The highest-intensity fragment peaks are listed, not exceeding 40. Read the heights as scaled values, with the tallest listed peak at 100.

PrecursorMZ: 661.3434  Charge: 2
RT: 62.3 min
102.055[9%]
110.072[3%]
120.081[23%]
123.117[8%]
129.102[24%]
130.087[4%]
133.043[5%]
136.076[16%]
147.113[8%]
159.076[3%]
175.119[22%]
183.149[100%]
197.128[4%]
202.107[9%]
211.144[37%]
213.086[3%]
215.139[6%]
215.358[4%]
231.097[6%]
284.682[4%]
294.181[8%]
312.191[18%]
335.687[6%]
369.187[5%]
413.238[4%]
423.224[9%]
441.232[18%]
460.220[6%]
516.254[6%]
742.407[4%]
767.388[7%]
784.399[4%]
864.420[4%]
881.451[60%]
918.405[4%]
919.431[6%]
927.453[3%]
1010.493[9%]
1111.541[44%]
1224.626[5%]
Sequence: PITEPGFYLER
Confidence: 99%
Precursor mass error: +0.6 ppm | Bond coverage: 6 of 10 | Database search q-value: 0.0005 | Protein: Ribulose bisphosphate carboxylase small subunit (rbcS, P24395) | Residues: 103-113 | Organism: Ectocarpus siliculosus | Observed mass: 1320.672 Da | Order taken from the database: G6-E10
Ions assigned:
mz,ion
102.055,imm. E
120.081,imm. F
136.076,imm. Y
175.119,y1
183.149,a2
197.128,int(IT-H2O)
211.144,b2
213.086,int(TE-H2O)
215.139,int(IT)
231.097,int(TE)
294.181,b3-H2O
312.191,b3
413.238,a4
423.224,b4-H2O
441.232,b4
784.399,y6
864.420,y7-NH3
881.451,y7
1010.493,y8
1111.541,y9
1224.626,y10

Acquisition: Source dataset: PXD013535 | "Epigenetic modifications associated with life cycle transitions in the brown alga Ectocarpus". The sample originates from Ectocarpus siliculosus. The study surveys histone post-translational modifications in the brown alga Ectocarpus by mass spectrometry of gel-purified histones. It combines this census with ChIP-seq and RNA-seq of sporophyte and gametophyte generations to relate histone marks to generation-biased gene expression. The deposited runs are identification runs. Experimental condition: strain: Ec32; material: histones from isolated nuclei; extract: acid-extracted histones, SDS-PAGE gel band, protease digest. Protease for the digest: trypsin. The peptide ions were fragmented by HCD; the mass spectrometer was Q Exactive HF-X.